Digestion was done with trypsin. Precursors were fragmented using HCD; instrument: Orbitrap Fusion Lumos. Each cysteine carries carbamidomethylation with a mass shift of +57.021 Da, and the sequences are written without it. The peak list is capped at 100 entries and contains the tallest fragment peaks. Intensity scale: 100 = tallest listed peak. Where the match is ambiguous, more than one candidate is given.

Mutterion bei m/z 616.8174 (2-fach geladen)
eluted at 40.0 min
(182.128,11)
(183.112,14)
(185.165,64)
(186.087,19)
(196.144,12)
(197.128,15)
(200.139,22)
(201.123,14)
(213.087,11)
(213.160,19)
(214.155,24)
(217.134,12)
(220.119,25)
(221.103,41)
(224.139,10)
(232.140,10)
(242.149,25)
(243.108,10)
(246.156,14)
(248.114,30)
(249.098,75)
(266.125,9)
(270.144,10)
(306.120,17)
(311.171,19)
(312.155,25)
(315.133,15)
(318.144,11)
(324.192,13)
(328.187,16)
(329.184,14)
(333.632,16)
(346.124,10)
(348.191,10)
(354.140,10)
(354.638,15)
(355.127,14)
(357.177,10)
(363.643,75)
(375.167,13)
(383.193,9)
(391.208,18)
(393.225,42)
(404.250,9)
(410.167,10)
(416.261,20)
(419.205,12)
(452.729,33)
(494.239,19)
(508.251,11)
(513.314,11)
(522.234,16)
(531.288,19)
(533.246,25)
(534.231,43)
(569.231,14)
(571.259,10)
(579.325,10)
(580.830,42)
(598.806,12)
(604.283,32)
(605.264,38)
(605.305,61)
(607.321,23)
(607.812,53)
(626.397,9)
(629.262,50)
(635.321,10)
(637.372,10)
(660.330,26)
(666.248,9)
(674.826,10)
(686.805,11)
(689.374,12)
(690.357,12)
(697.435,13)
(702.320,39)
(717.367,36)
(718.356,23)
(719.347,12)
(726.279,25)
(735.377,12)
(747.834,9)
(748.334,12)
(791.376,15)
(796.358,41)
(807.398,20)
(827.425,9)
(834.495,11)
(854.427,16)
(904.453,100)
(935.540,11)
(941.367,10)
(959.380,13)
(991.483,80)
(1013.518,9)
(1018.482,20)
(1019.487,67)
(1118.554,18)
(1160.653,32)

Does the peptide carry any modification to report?
No, none.

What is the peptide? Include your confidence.
QLSPFEDALGR
Confidence: 99%

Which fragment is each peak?
- y2, 232.14
- y4, 416.26
- y5, 531.29
- y6, 660.33
- y7, 807.40
- y8, 904.45
- y8²⁺, 452.73
- y9, 991.48
- b2, 242.15
- b3, 329.18
- b2-H2O, 224.14
- b3-H2O, 311.17
- b3-NH3, 312.16
- a2, 214.16
- parent-H2O²⁺, 607.81
- DALG internal, 357.18
Looks chimeric with: QVLAYLPQTHAIAGIPR, 3+, precursor 616.69. Ions: y5 513.31, y6 626.40, y7 697.44, y8 834.50, y9 935.54, y11 1160.65